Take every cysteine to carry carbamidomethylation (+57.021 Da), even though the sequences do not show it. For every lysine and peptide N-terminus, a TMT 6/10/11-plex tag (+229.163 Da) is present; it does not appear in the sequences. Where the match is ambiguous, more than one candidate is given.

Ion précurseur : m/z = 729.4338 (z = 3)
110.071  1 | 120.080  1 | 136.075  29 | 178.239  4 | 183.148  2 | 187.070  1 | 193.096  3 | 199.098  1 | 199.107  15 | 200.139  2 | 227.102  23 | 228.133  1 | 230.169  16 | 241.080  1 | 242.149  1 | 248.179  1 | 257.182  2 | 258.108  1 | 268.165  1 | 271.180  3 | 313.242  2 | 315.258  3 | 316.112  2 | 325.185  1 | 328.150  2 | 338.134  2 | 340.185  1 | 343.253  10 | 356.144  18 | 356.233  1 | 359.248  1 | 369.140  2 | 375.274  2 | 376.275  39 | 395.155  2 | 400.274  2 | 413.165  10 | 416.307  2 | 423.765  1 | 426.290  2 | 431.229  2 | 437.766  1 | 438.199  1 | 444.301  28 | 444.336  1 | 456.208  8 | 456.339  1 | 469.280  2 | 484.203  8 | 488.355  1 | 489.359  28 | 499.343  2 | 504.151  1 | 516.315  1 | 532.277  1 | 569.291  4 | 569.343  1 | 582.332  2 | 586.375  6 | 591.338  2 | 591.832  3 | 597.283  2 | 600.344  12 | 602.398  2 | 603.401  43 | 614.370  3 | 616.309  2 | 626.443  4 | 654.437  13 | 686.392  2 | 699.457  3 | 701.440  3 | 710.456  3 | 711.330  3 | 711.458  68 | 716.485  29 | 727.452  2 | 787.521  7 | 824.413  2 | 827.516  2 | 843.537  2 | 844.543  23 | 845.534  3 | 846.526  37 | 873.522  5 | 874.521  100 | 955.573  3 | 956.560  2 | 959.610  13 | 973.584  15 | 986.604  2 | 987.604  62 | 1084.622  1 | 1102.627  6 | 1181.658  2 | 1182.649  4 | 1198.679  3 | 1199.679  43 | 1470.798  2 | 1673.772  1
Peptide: LTPIGYIPEEGALNLK [secure, 99%]
Mods: only the fixed ones | Calculated monoisotopic mass: 2185.2764 Da | Precursor error: +1.4 ppm | Share of listed intensity explained: 88% | Bond coverage: 14 of 15 | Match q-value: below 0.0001 | Protein: Phosphoenolpyruvate carboxykinase, cytosolic [GTP] (PCK1, A0ABI7WKA3) | Position in protein: 552-567 | Organism: Felis catus | Stretches of unproven order: P3-I4
Assigned peaks: 136.075 imm. Y, 187.070 EG internal, 199.107 TP internal, 200.139 LN-CO internal, 227.102 PE internal, 228.133 LN internal, 230.169 cleaved tag, 242.149 GAL internal, 258.108 EGA internal, 268.165 PIG internal, 315.258 a1+, 316.112 EEG internal, 338.134 PEE-H2O internal, 340.185 IPE internal, 343.253 b1+, 356.144 PEE internal, 359.248 y1-NH3+, 376.275 y1+, 413.165 PEEG internal, 416.307 a2+, 426.290 b2-H2O+, 431.229 PIGY internal, 444.301 b2+, 484.203 PEEGA internal, 489.359 y2+, 586.375 y3-NH3+, 591.338 y9-H2O++, 591.832 y9-NH3++, 597.283 PEEGAL internal, 600.344 y9++, 603.401 y3+, 626.443 a4+, 654.437 b4+, 699.457 y4-NH3+, 711.458 b5+, 716.485 y4+, 787.521 y5+, 827.516 y6-NH3+, 844.543 y6+, 846.526 a6+, 874.521 b6+, 955.573 y7-H2O+, 956.560 y7-NH3+, 959.610 a7+, 973.584 y7+, 987.604 b7+, 1084.622 y8-H2O+, 1102.627 y8+, 1182.649 y9-NH3+, 1199.679 y9+, 1470.798 b12+

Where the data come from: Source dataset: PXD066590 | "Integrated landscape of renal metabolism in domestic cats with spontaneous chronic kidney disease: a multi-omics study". The origin of the sample is Felis catus. The protease used was trypsin. The instrument was Orbitrap Fusion Lumos.